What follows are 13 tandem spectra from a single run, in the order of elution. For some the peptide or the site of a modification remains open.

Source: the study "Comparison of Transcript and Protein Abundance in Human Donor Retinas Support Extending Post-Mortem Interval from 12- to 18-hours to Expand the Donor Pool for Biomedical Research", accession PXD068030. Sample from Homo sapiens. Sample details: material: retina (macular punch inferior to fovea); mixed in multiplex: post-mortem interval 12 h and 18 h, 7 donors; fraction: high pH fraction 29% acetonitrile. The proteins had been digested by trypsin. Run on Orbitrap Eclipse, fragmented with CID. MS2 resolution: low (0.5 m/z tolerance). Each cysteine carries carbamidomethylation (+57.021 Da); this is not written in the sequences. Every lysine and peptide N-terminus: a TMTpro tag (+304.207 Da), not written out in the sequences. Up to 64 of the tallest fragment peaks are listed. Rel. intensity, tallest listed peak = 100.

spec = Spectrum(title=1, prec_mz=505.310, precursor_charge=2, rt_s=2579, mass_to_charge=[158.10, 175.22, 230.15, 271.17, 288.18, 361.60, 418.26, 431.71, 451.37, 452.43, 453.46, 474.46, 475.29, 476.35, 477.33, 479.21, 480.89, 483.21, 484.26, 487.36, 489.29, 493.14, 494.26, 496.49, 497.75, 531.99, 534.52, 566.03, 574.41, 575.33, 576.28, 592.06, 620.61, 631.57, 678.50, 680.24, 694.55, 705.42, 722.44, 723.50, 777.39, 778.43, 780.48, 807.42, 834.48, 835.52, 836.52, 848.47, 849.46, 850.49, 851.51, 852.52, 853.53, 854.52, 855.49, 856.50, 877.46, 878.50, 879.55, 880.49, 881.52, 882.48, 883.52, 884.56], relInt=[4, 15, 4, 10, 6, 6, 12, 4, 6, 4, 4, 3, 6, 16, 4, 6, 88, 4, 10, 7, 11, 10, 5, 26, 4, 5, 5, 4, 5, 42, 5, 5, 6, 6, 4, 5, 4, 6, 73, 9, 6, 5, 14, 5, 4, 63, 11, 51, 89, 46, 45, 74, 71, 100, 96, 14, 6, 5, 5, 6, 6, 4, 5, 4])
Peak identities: no assignments
Proposed peptide: no reliable match

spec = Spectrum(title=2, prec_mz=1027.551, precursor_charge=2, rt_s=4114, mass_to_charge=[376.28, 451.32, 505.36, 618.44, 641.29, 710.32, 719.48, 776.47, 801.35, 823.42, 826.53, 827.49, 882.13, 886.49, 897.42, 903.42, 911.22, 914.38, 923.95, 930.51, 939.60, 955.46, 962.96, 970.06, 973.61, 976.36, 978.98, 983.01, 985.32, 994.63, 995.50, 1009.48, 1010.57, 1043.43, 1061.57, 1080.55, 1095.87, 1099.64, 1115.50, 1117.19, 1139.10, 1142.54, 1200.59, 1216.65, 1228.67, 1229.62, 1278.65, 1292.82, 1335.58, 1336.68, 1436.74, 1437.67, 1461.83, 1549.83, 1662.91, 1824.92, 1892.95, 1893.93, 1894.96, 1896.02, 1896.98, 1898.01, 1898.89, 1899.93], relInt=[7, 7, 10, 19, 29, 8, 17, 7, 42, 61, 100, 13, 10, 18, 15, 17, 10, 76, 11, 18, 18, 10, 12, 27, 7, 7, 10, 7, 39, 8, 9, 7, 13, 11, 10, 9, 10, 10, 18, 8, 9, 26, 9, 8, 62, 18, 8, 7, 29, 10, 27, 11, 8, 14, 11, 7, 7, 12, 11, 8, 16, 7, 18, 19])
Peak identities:
826.53,y8
955.46,y9
1115.50,y10
1278.65,y11
1335.58,y12
1436.74,y13
1549.83,y14
1662.91,y15
505.36,b2
618.44,b3
719.48,b4
776.47,b5
939.60,b6
1099.64,b7
1228.67,b8
827.49,y8 isotope
1229.62,b8 isotope
1336.68,y12 isotope
1437.67,y13 isotope
Proposed peptide: SLLTGYCEPPTGVSLR (99%)

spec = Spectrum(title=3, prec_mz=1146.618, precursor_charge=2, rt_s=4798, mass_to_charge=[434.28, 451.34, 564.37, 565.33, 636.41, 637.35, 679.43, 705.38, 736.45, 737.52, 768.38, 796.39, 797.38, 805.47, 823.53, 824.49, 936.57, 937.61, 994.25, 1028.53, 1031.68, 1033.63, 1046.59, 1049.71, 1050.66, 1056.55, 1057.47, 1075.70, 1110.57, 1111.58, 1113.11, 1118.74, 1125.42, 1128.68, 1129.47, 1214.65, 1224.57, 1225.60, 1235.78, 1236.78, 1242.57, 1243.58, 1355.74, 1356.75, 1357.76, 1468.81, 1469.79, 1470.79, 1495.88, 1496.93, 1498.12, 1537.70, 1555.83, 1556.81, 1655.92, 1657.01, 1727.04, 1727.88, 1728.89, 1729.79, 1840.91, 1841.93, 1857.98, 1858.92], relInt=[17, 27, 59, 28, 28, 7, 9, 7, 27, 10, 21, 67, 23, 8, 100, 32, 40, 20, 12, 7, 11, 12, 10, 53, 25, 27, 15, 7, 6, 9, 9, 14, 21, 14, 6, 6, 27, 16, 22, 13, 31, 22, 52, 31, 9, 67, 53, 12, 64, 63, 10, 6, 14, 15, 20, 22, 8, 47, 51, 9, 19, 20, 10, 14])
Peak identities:
451.34,y1
564.37,y2
679.43,y3
736.45,y4
823.53,y5
936.57,y6
1049.71,y7
1235.78,y9
1495.88,y11
1655.92,y12
1727.04,y13
1857.98,y14
434.28,b1
565.33,b2
636.41,b3
796.39,b4
1056.55,b6
1242.57,b8
1355.74,b9
1468.81,b10
1555.83,b11
1727.88,b13
1840.91,b14
805.47,y5-18
1031.68,y7-18
1224.57,b8-18
1537.70,b11-18
768.38,a4
1028.53,a6
1214.65,a8
637.35,b3 isotope
737.52,y4 isotope
797.38,b4 isotope
824.49,y5 isotope
937.61,y6 isotope
1050.66,y7 isotope
1057.47,b6 isotope
1225.60,b8-18 isotope
1236.78,y9 isotope
1243.58,b8 isotope
1356.75,b9 isotope
1469.79,b10 isotope
1496.93,y11 isotope
1556.81,b11 isotope
1657.01,y12 isotope
1728.89,b13 isotope
1841.93,b14 isotope
1858.92,y14 isotope
Proposed peptide: EMACPYSVLISGDIK isolated at M+1 (99%)

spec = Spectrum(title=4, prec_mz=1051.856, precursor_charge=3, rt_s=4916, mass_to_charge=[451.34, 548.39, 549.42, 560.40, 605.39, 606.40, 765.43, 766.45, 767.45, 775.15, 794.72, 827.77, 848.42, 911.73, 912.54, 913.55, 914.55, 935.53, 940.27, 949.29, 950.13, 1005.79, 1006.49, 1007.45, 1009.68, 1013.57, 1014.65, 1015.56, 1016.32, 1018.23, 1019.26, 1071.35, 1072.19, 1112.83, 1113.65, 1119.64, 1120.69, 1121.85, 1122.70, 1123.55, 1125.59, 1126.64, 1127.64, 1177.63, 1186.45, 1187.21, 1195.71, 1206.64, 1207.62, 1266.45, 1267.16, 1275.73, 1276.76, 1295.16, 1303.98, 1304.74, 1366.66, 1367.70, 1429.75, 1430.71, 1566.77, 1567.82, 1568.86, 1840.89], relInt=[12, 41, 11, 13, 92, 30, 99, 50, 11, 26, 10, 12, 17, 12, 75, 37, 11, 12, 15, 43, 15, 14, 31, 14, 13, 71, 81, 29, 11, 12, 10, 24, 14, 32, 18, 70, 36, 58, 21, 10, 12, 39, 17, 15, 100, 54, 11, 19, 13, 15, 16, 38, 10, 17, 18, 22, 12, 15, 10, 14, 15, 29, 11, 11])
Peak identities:
451.34,y1
548.39,y2
765.43,y4
912.54,y5
1013.57,y6
1126.64,y7
1429.75,y10
794.72,y12^2
1018.23,y16^2
848.42,b5
935.53,b6
1006.49,b7
1119.64,b8
560.40,b8^2
1206.64,b9
1366.66,b10
1566.77,b12
827.77,b13^2
949.29,b16^2
1014.65,b17^2
1071.35,b18^2
1121.85,b19^2
1303.98,b22^2
775.15,b12-18^2
911.73,b15-18^2
1112.83,b19-18^2
605.39,y3 or b3
549.42,y2 isotope
766.45,y4 isotope
913.55,y5 isotope
1007.45,b7 isotope
1120.69,b8 isotope
1127.64,y7 isotope
1207.62,b9 isotope
Proposed peptide: SNVDQSALSCSLSADGMLTFCGPK (99%)

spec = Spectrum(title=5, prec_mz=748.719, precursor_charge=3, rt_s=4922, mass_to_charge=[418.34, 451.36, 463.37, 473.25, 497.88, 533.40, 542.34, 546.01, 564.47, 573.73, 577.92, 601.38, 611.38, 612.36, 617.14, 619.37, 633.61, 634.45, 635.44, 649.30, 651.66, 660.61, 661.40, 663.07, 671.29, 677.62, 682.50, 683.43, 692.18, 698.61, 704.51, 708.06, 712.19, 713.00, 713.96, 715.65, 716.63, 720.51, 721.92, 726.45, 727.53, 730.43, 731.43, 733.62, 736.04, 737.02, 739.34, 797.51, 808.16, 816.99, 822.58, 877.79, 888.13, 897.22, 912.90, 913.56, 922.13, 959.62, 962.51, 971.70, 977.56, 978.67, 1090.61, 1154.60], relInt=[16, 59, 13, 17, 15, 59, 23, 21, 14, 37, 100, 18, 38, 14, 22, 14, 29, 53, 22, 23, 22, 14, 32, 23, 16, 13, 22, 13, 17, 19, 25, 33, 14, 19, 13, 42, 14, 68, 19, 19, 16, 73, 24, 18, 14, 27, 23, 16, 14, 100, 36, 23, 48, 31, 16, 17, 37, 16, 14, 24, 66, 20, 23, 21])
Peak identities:
473.25,y4
601.38,y5
977.56,y8
1090.61,y9
546.01,y9^2
617.14,y11^2
660.61,y12^2
418.34,b1
1154.60,b8
577.92,b8^2
634.45,b9^2
692.18,b10^2
822.58,b12^2
922.13,b14^2
971.70,b15^2
730.43,y6-18
731.43,y6-18 isotope
978.67,y8 isotope
Proposed peptide: LMNDFSAALN(deam)NFQAVQR (65%) or LMNDFSAALNN(deam)FQAVQR (25%)
The fragments leave the site open.

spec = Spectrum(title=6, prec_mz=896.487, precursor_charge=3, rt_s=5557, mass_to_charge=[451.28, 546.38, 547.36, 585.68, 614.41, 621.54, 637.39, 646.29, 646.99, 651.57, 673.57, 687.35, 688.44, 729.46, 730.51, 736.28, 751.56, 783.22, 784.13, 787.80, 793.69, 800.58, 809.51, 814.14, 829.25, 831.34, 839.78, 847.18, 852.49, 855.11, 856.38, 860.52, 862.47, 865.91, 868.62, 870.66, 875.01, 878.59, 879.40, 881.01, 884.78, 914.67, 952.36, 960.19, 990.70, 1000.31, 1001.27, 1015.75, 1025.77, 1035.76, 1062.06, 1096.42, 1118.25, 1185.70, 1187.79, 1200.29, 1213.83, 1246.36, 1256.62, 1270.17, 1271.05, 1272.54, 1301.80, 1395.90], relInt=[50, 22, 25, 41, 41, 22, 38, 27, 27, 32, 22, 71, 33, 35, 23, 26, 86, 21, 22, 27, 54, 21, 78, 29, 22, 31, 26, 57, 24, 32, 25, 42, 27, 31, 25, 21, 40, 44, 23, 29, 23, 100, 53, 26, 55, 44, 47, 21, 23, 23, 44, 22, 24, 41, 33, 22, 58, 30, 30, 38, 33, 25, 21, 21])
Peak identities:
687.35,y5
800.58,y6
1272.54,y10
673.57,b4
1000.31,b16^2
1256.62,b20^2
1395.90,b11-18
829.25,b13^2 or y14^2
914.67,y7 or b6
1187.79,b9 or b19^2
688.44,y5 isotope
Proposed peptide: LAIALQDSAIINEDNLPMFHR isolated at M+2 (60%) or another sequence or form (40%)

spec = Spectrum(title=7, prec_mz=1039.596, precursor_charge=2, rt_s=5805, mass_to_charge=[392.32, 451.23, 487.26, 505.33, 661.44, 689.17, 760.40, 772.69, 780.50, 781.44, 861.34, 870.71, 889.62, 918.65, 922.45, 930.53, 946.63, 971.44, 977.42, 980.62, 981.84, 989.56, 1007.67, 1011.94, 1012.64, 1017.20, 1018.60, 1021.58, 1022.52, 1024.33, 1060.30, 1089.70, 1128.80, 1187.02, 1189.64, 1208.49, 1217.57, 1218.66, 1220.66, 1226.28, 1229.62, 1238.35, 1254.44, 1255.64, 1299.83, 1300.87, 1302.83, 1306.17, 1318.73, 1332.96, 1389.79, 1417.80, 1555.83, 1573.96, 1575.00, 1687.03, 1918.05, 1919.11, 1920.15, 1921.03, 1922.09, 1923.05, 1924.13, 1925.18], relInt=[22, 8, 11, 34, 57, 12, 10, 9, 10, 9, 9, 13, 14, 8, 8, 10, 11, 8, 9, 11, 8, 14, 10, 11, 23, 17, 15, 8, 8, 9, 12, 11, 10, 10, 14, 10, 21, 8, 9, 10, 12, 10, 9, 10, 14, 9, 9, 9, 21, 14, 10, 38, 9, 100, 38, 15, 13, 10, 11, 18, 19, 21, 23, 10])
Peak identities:
661.44,y5
889.62,y7
1018.60,y8
1089.70,y9
1217.57,y11
1318.73,y12
1389.79,y13
1573.96,y15
1687.03,y16
392.32,b1
505.33,b2
689.17,b4
760.40,b5
861.34,b6
918.65,b7
989.56,b8
1189.64,b10
1302.83,b11
1417.80,b12
1555.83,y15-18
487.26,b2-18
971.44,b8-18
1218.66,y11 isotope
1575.00,y15 isotope
Proposed peptide: SLPSATGAAELDLIFLR (99%)

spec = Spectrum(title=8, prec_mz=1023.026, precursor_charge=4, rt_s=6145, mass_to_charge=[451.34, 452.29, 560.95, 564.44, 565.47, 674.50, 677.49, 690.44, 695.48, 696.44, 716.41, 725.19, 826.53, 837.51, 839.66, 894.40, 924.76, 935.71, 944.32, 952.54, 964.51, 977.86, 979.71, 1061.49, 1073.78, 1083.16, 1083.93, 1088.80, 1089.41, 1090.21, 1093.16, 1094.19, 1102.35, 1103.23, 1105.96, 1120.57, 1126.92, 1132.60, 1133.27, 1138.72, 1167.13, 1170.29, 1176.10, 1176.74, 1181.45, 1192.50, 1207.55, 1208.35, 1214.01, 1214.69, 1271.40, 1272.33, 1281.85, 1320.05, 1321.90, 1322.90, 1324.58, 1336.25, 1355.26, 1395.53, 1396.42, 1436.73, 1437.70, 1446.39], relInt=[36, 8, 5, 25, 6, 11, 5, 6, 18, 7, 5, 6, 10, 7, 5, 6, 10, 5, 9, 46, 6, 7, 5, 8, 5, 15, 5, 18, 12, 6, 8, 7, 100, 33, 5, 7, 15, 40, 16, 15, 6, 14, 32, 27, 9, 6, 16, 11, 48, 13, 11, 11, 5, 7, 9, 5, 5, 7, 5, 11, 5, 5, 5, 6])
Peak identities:
451.34,y1
564.44,y2
695.48,y3
826.53,y4
944.32,y13^2
952.54,y22^3
1132.60,y27^3
894.40,b6
1120.57,b8
674.50,b10^2
924.76,b15^2
1102.35,b18^2
1207.55,b20^2
1271.40,b21^2
1321.90,b22^2
1395.53,b23^2
1093.16,b18-18^2
452.29,y1 isotope
565.47,y2 isotope
696.44,y3 isotope
Proposed peptide: SSQSEALLNITNN(deam)GIHFAPLQTFTDEEMMIK (75%) or SSQSEALLNITN(deam)NGIHFAPLQTFTDEEMMIK (15%) or SSQSEALLN(deam)ITNNGIHFAPLQTFTDEEMMIK (10%)
The fragments leave the site open.

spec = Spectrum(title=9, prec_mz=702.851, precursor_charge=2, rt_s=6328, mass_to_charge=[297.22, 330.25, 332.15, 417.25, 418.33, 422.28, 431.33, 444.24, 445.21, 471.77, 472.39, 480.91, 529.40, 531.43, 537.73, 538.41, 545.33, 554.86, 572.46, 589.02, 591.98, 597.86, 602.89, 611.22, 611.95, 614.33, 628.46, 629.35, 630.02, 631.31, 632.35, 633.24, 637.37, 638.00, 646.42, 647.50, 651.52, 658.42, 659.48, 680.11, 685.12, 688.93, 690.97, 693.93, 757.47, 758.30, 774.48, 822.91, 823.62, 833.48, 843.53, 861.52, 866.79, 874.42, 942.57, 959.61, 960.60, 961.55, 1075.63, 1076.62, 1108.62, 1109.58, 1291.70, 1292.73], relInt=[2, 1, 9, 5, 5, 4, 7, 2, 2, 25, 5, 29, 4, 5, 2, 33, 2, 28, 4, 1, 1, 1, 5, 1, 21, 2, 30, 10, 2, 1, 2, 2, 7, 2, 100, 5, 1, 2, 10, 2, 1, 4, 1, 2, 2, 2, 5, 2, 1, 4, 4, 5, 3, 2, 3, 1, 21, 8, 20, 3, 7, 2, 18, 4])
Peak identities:
297.22,y2
572.46,y4
758.30,y5
833.48,b5
1108.62,b7
1109.58,b7 isotope
Proposed peptide: AEAAWQFFM (70%) or another sequence or form (30%)

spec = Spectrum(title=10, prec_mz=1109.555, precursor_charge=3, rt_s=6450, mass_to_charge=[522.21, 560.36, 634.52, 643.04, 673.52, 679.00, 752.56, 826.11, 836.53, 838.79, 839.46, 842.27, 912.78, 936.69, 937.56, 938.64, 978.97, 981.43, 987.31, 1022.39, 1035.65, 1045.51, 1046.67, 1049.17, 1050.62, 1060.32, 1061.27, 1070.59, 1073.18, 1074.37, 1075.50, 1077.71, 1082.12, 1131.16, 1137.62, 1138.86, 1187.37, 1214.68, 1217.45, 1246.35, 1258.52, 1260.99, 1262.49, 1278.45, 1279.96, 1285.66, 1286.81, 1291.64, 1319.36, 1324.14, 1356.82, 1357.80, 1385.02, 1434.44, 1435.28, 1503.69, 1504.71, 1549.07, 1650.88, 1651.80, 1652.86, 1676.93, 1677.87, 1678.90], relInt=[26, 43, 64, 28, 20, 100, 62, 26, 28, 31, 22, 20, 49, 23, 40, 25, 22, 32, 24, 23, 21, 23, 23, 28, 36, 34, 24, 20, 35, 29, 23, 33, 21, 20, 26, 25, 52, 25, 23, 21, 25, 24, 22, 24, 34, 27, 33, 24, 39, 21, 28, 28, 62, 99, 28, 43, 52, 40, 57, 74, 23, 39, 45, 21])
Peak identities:
560.36,y5
673.52,y6
836.53,y7
937.56,y8
1050.62,y9
1137.62,y10
1676.93,y15
838.79,y15^2
912.78,y16^2
1214.68,b8
1285.66,b9
1503.69,b11
1650.88,b12
826.11,b12^2
981.43,b15^2
1246.35,b20^2
938.64,y8 isotope
1677.87,y15 isotope
Proposed peptide: MCPEYGATAAFFPVDEVSITYLVQTGR (90%)

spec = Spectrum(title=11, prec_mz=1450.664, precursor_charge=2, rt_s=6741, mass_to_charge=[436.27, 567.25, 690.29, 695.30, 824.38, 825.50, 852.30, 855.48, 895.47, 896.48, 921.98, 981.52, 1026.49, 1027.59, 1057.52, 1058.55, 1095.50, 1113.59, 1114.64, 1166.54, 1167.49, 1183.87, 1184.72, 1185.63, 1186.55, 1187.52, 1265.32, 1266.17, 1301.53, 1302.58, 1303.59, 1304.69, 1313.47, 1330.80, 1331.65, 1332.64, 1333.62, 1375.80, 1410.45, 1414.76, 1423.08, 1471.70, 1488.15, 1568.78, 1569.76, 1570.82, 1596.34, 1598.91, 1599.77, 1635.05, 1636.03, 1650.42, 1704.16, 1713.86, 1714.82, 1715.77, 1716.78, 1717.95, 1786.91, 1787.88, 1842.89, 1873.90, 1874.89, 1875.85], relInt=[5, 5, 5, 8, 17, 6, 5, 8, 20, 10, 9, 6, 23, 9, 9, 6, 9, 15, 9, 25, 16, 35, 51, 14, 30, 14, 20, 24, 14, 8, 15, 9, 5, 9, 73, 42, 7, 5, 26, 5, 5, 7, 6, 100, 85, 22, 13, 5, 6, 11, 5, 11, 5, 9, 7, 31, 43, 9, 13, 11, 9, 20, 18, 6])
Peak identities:
855.48,y7
1057.52,y9
1186.55,y10
1301.53,y11
1414.76,y12
1471.70,y13
1568.78,y14
1715.77,y15
1786.91,y16
1873.90,y17
436.27,b1
567.25,b2
695.30,b3
824.38,b4
895.47,b5
1026.49,b6
1113.59,b7
1184.72,b8
1331.65,b9
1598.91,b12
1713.86,b13
1842.89,b14
1095.50,b7-18
1166.54,b8-18
1303.59,a9
825.50,b4 isotope
896.48,b5 isotope
1027.59,b6 isotope
1058.55,y9 isotope
1114.64,b7 isotope
1185.63,b8 isotope
1187.52,y10 isotope
1302.58,y11 isotope
1332.64,b9 isotope
1569.76,y14 isotope
1599.77,b12 isotope
1714.82,b13 isotope
1787.88,y16 isotope
1874.89,y17 isotope
Proposed peptide: MMQEAMSAFPGIDEAMSYAEVMR isolated at M+1 (99%)

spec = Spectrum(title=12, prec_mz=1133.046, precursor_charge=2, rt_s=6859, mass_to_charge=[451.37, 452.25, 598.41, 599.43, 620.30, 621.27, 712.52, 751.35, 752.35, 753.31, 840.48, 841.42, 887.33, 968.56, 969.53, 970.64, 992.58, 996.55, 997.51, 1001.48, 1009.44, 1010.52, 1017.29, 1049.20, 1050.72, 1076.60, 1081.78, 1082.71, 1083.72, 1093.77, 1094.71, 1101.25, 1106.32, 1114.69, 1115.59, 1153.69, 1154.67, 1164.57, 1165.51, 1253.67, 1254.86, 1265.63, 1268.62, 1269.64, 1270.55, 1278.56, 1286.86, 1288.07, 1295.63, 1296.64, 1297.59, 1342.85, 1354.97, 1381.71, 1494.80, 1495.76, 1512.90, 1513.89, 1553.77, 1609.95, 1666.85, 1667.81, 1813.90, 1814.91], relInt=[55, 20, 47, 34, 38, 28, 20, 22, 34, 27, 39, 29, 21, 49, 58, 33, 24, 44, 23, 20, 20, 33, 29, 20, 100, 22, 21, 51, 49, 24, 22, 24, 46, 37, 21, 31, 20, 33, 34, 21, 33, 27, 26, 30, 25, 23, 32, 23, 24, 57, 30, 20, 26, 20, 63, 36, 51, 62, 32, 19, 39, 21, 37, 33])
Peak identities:
1269.64,y12
840.48,b4
996.55,b6
1268.62,b9
1381.71,b10
1494.80,b11
1609.95,b12
968.56,a6
1270.55,y12 isotope
1495.76,b11 isotope
Proposed peptide: LCDFGVSGQLIDSMANSF (90%)

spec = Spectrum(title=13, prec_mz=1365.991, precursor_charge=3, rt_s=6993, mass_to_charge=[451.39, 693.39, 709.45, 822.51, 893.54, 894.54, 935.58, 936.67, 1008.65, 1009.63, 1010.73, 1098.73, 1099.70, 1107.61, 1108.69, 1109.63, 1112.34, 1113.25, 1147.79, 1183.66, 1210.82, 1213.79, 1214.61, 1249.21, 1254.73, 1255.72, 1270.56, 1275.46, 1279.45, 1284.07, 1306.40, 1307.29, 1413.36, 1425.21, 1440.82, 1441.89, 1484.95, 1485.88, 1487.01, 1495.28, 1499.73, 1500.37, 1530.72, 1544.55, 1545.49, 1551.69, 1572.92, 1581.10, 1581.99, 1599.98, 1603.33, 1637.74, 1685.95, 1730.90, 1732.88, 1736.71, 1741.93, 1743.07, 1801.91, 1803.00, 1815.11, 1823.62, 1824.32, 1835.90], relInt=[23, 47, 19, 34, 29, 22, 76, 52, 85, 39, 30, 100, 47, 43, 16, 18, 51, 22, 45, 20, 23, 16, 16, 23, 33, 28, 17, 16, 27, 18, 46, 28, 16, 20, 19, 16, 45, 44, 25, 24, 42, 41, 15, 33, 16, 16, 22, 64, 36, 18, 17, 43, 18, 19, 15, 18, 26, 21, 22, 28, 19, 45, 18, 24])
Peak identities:
451.39,y1
693.39,y3
893.54,y5
1008.65,y6
1107.61,y7
1254.73,y8
1440.82,y9
1741.93,y12
1147.79,y16^2
1306.40,y19^2
1413.36,y21^2
1581.10,y24^2
709.45,b3
822.51,b4
935.58,b5
1098.73,b6
1213.79,b7
1270.56,b8
1484.95,b10
1730.90,b12
1801.91,b13
1112.34,b16^2
1544.55,b23^2
936.67,b5 isotope
1009.63,y6 isotope
1099.70,b6 isotope
1108.69,y7 isotope
1255.72,y8 isotope
1485.88,b10 isotope
1743.07,y12 isotope
1803.00,b13 isotope
Proposed peptide: YQILLYN(deam)GDVDMACNFMGDEWFVDSLNQK isolated at M+1 (85%) or another sequence or form (15%)